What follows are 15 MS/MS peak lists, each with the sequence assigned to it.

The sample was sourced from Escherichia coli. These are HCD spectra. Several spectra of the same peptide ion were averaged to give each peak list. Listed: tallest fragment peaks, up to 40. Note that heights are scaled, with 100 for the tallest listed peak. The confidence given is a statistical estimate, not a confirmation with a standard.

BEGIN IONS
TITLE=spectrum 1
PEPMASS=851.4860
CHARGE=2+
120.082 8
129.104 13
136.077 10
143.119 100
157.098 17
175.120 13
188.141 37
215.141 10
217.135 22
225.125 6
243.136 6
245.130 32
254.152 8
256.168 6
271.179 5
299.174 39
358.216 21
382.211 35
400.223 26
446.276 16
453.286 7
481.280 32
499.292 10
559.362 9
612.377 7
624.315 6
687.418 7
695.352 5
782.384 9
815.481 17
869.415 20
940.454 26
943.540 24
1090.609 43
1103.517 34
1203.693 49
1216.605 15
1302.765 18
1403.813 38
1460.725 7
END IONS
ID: (cam)-LQTVLFQQQLGTLR (high, 99%)
PTMs: carbamidomethylation on the N-terminus
Marked peaks: y_1 (175.120) | y_4 (446.276) | y_5 (559.362) | y_6 (687.418) | y_7 (815.481) | y_8 (943.540) | y_9 (1090.609) | y_10 (1203.693) | y_11 (1302.765) | y_12 (1403.813) | b_2 (299.174) | b_3 (400.223) | b_4 (499.292) | b_5 (612.377) | b_3-H2O (382.211) | b_4-H2O (481.280) | a_1 (143.119) | a_2 (271.179) | int TL (215.141) | immonium F (120.082)

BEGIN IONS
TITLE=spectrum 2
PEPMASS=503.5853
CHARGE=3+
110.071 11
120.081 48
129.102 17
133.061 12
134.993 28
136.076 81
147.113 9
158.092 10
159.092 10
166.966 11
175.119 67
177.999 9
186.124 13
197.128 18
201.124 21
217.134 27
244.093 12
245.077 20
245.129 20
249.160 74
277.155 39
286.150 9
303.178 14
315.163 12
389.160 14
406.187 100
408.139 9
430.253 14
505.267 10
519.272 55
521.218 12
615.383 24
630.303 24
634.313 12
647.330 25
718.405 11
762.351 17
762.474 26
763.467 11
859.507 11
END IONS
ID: YIIDELDQICQR (high, 99%)
PTMs: none
Marked peaks: y_1 (175.119) | y_2 (303.178) | y_3 (406.187) | y_4 (519.272) | y_5 (647.330) | y_6 (762.351) | b_2 (277.155) | b_4 (505.267) | b_5 (634.313) | y_1-NH3 (158.092) | y_2-NH3 (286.150) | y_3-NH3 (389.160) | y_5-NH3 (630.303) | a_2 (249.160) | int DQ (244.093) | int DE (245.077) | immonium Y (136.076)

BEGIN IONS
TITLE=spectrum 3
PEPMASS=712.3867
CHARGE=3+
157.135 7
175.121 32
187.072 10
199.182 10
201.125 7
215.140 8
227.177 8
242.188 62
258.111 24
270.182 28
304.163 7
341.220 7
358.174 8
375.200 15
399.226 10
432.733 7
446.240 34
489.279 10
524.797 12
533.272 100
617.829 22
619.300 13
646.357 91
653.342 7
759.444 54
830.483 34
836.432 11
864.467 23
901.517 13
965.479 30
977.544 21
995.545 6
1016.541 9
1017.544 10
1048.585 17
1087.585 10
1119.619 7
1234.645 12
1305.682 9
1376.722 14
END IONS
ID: (cam)-VLESLHGALAADAALLSAAER (fairly high, 95%)
PTMs: carbamidomethylation on the N-terminus
Marked peaks: y_1 (175.121) | y_2 (304.163) | y_3 (375.200) | y_4 (446.240) | y_5 (533.272) | y_6 (646.357) | y_7 (759.444) | y_8 (830.483) | y_9 (901.517) | y_10 (1016.541) | y_11 (1087.585) | b_2 (270.182) | b_3 (399.226) | b_8 (864.467) | b_8++ (432.733) | b_9 (977.544) | b_9++ (489.279) | b_10 (1048.585) | b_10++ (524.797) | b_11 (1119.619) | b_12 (1234.645) | b_12++ (617.829) | b_13 (1305.682) | b_13++ (653.342) | b_14 (1376.722) | y_3-NH3 (358.174) | a_2 (242.188) | int AD (187.072) | int LL-CO (199.182) | int SL (201.125) | int LL (227.177) | int AAD (258.111) | y_10 isotope (1017.544)

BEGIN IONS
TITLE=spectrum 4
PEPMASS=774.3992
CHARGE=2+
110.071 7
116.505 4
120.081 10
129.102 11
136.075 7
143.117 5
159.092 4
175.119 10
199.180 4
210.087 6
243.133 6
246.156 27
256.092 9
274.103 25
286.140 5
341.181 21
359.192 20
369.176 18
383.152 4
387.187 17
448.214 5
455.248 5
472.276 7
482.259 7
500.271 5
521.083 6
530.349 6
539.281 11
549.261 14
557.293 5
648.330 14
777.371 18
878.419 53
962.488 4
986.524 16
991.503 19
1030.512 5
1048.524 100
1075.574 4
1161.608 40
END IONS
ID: ESGLLGISGLSSD(co2)LR (fairly high, 90%)
PTMs: carboxylation on D13
Marked peaks: y_1 (175.119) | y_8 (878.419) | y_9 (991.503) | y_10 (1048.524) | y_11 (1161.608) | b_3 (274.103) | b_4 (387.187) | b_5 (500.271) | b_6 (557.293) | y_10-H2O (1030.512) | b_3-H2O (256.092) | b_4-H2O (369.176) | b_5-H2O (482.259) | b_6-H2O (539.281) | a_4 (359.192) | a_5 (472.276)

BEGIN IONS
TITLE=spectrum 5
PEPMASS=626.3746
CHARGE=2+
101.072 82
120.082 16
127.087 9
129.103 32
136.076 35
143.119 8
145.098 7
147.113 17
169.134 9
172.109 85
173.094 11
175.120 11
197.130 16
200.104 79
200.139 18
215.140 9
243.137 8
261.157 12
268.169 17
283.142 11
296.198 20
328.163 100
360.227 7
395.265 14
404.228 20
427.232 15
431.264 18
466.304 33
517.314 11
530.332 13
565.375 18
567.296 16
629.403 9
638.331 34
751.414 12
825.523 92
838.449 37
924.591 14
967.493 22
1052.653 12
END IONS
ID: (cam)-AAQVPVVVAVNK (high, 99%)
PTMs: carbamidomethylation on the N-terminus
Marked peaks: y_1 (147.113) | y_2 (261.157) | y_3 (360.227) | y_4 (431.264) | y_5 (530.332) | y_6 (629.403) | y_8 (825.523) | y_9 (924.591) | y_10 (1052.653) | b_2 (200.104) | b_3 (328.163) | b_4 (427.232) | y_1-H2O (129.103) | a_1 (101.072) | a_2 (172.109) | int VP-CO (169.134) | int VP (197.130) | int VPV (296.198) | int VPVV (395.265) | int PVVVA (466.304) | int PVVVAV (565.375)

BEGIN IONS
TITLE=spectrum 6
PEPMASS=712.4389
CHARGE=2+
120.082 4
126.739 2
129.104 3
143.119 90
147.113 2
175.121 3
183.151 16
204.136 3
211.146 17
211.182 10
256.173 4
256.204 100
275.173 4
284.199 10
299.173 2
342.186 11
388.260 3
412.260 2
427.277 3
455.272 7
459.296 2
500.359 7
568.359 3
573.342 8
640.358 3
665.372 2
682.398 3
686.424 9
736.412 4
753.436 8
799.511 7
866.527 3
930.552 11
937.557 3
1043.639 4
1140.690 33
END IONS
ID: (cam)-LIPLMILNALAGK (high, 99%)
PTMs: carbamidomethylation on the N-terminus
Marked peaks: y_1 (147.113) | y_2 (204.136) | y_3 (275.173) | y_4 (388.260) | y_5 (459.296) | y_6 (573.342) | y_7 (686.424) | y_8 (799.511) | y_9 (930.552) | y_10 (1043.639) | y_11 (1140.690) | b_2 (284.199) | y_1-H2O (129.104) | a_1 (143.119) | a_2 (256.204) | int IP-CO (183.151) | int IP (211.146) | int LNA (299.173) | int PLM (342.186) | int ILNA (412.260) | int IPLM (455.272) | int PLMIL (568.359) | int PLMILN (682.398)

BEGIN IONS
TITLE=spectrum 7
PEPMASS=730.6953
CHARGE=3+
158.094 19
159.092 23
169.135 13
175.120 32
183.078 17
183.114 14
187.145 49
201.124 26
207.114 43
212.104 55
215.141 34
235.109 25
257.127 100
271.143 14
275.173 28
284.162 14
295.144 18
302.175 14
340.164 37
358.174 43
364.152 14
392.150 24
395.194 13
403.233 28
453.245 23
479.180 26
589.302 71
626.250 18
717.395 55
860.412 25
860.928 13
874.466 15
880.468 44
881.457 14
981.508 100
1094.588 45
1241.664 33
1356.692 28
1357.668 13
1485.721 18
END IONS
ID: (cam)-AQTISFEDFITYKGEQGAK (high, 99%)
PTMs: carbamidomethylation on the N-terminus
Marked peaks: y_3 (275.173) | y_4 (403.233) | y_6 (589.302) | y_7 (717.395) | y_8 (880.468) | y_9 (981.508) | y_10 (1094.588) | y_11 (1241.664) | y_12 (1356.692) | y_13 (1485.721) | y_15++ (860.412) | b_2 (257.127) | b_3 (358.174) | y_2-NH3 (201.124) | b_3-H2O (340.164) | b_4-H2O (453.245) | int TI-CO (187.145) | int SF-CO (207.114) | int TI (215.141) | int SF (235.109) | int TIS-H2O (284.162) | int TIS (302.175) | int SFE (364.152) | int FED (392.150) | int SFED (479.180) | y_15++ isotope (860.928) | y_8 isotope (881.457)

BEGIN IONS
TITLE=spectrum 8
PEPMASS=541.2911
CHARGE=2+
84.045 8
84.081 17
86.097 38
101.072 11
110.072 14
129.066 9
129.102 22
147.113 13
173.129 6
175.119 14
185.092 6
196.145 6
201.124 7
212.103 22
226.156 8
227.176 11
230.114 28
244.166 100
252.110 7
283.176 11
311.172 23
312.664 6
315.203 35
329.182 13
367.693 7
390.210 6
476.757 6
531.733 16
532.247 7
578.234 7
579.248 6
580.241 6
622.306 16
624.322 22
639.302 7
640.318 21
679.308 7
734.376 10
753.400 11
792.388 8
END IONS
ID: GATVL(ox)PHGTGR (high, 99%)
PTMs: oxidation on L5
Marked peaks: y_1 (175.119) | y_4 (390.210) | y_6 (624.322) | y_6++ (312.664) | y_7 (753.400) | b_2 (129.066) | b_3 (230.114) | b_4 (329.182) | b_3-H2O (212.103) | b_4-H2O (311.172) | a_2 (101.072) | immonium L/I (86.097) | immonium H (110.072)

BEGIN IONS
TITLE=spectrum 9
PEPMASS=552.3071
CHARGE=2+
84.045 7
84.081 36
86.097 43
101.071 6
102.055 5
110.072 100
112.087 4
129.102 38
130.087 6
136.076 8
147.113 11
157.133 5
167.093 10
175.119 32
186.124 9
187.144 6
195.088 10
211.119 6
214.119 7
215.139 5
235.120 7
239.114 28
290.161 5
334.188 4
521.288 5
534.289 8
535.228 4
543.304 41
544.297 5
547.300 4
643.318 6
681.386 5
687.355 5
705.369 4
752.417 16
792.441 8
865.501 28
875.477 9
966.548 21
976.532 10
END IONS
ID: HTLAQALH(cam)R (high, 99%)
PTMs: carbamidomethylation on H8
Marked peaks: y_1 (175.119) | y_5 (681.386) | y_6 (752.417) | y_7 (865.501) | y_8 (966.548) | b_2 (239.114) | b_3-H2O (334.188) | a_2 (211.119) | p-H2O++ (543.304) | int TL-CO (187.144) | int TL (215.139) | immonium Q-NH3 (84.045) | immonium L/I (86.097) | immonium Q (101.071) | immonium H (110.072) | immonium R-NH3 (112.087)

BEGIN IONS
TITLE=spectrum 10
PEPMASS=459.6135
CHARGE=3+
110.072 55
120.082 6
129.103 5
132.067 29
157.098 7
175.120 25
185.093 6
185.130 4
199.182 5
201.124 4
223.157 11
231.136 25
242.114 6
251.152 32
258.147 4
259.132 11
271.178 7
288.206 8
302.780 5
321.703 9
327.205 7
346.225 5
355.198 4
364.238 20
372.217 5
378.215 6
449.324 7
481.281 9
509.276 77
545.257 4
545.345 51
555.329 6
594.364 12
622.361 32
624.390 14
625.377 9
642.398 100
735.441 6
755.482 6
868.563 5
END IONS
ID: (cm)-TVLHLIPSGILR (high, 99%)
PTMs: carboxymethylation on the N-terminus
Marked peaks: y_1 (175.120) | y_2 (288.206) | y_5 (545.345) | y_6 (642.398) | y_6++ (321.703) | y_7 (755.482) | y_8 (868.563) | b_2 (259.132) | b_3 (372.217) | b_4 (509.276) | b_5 (622.361) | b_6 (735.441) | y_2-NH3 (271.178) | y_6-H2O (624.390) | y_6-NH3 (625.377) | a_1 (132.067) | a_2 (231.136) | a_4 (481.281) | a_5 (594.364) | int PS-CO (157.098) | int PS (185.093) | int LH-CO (223.157) | int PSG (242.114) | int LH (251.152) | int SGI (258.147) | int IPSG (355.198) | int LHL (364.238) | immonium H (110.072)

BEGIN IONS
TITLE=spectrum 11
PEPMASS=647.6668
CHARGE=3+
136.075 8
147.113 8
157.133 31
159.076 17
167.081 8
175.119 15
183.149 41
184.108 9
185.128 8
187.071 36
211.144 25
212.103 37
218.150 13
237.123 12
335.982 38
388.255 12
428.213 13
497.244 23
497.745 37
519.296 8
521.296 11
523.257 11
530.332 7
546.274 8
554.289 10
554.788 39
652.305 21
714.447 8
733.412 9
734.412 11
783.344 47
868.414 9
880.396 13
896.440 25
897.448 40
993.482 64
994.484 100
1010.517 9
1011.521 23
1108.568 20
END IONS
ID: RPSLSPDDAGCQALLIER (fairly high, 90%)
PTMs: none
Marked peaks: y_1 (175.119) | y_4 (530.332) | y_6 (714.447) | y_12++ (652.305) | b_8 (868.414)

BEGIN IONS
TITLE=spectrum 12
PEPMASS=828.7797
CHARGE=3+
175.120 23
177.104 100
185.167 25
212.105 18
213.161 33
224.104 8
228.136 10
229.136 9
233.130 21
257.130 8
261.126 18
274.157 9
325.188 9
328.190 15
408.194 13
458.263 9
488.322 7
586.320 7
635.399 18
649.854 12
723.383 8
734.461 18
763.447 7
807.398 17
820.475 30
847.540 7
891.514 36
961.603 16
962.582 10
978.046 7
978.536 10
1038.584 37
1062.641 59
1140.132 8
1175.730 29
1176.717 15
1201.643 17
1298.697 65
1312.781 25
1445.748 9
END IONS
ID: (cm)-FPNLNLDNSVHITNLVFSILR (high, 99%)
PTMs: carboxymethylation on the N-terminus
Marked peaks: y_1 (175.120) | y_4 (488.322) | y_5 (635.399) | y_6 (734.461) | y_7 (847.540) | y_8 (961.603) | y_9 (1062.641) | y_10 (1175.730) | y_11 (1312.781) | y_17++ (978.046) | y_20++ (1140.132) | int PNL (325.188) | y_17++ isotope (978.536) | y_10 isotope (1176.717)

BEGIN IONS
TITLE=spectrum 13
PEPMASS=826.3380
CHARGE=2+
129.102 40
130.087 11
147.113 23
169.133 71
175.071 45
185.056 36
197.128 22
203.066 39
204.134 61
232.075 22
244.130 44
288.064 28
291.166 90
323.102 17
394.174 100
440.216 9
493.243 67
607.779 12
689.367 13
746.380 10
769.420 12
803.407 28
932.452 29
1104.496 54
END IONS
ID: DSC(cam)QGDS(ac)GGPVVC(cam)SGK (fairly high, 90%)
PTMs: carbamidomethylation on C3, acetylation on S7 and carbamidomethylation on C13
Marked peaks: y_1 (147.113) | y_2 (204.134) | y_3 (291.166) | y_7 (746.380) | y_8 (803.407) | y_11 (1104.496) | b_2 (203.066) | y_1-H2O (129.102) | y_1-NH3 (130.087) | b_2-H2O (185.056) | a_2 (175.071) | int PV-CO (169.133) | int PV (197.128)

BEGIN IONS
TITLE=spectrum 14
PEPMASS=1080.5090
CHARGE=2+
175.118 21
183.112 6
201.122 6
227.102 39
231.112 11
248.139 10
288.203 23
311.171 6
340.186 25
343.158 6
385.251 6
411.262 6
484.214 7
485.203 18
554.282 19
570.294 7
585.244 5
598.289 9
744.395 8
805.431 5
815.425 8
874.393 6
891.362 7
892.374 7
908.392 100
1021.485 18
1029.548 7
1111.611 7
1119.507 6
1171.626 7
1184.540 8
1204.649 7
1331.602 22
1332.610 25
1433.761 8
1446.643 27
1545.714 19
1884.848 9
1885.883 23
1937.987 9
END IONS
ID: QFPEIVDFYLPPEGCSYR (high, 99%)
PTMs: none
Marked peaks: y_1 (175.118) | y_5 (585.244) | y_8 (908.392) | y_9 (1021.485) | y_10 (1184.540) | y_11 (1331.602) | y_12 (1446.643) | y_13 (1545.714) | y_16 (1884.848) | y_8-NH3 (891.362) | b_4-H2O (484.214) | b_4-NH3 (485.203) | b_5-NH3 (598.289) | a_2 (248.139) | int PE (227.102) | int PEI (340.186) | int PEIVD (554.282) | y_8-NH3 isotope (892.374) | y_11 isotope (1332.610)

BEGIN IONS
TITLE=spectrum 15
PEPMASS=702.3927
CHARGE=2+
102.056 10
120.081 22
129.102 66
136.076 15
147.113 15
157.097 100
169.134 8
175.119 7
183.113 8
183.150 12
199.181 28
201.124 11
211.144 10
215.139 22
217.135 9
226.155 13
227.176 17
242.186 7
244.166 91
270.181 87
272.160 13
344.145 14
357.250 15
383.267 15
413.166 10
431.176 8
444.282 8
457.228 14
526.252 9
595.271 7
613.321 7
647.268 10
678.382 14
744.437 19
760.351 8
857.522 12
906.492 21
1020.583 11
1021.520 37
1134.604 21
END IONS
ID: (carb)-LLIDDLSFSIPK (high, 99%)
PTMs: carbamylation on the N-terminus
Marked peaks: y_1 (147.113) | y_2 (244.166) | y_3 (357.250) | y_4 (444.282) | y_6 (678.382) | y_8 (906.492) | y_9 (1021.520) | y_10 (1134.604) | b_1 (157.097) | b_2 (270.181) | b_3 (383.267) | b_5 (613.321) | y_2-H2O (226.155) | a_1 (129.102) | a_2 (242.186) | int LS-H2O (183.113) | int IP-CO (183.150) | int LI-CO (199.181) | int LS (201.124) | int IP (211.144) | int LI (227.176) | int IDD (344.145) | int DDLS (431.176) | int LIDD (457.228) | immonium F (120.081)